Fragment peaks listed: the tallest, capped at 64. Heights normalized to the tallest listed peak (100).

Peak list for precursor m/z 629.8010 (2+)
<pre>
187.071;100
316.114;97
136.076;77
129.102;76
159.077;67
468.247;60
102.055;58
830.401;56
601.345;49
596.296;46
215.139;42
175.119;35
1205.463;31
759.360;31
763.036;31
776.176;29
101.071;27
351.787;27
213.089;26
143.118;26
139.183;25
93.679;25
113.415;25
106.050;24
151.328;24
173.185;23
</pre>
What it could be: {"DAELAYQYTGK": 0.99}
Modifications: none | Formula: C56H83N13O20 | Precursor error: -0.2 ppm | Matched intensity: 61% | Cleavages seen: 6 of 10 | Precursor neutral mass: 1257.587 Da | Order not shown by the fragments: D1-A2, Y8-K11
Peak labels: imm. Q = 101.071, imm. E = 102.055, y1-H2O = 129.102, imm. Y = 136.076, a2 = 159.077, b2 = 187.071, b3 = 316.114, y4 = 468.247, y5 = 596.296, y6 = 759.360, y7 = 830.401

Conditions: The sample under study is from Pseudomonas aeruginosa BWHPSA046. Recorded for this sample: strain: PAO1; material: total cell lysate; extract: streptavidin enrichment of desthiobiotin-clicked proteins. Peptides were generated by digestion with trypsin. The spectra were recorded on Q Exactive Plus. Fragment peaks have been charge-reduced to 1+ wherever their charge could be determined.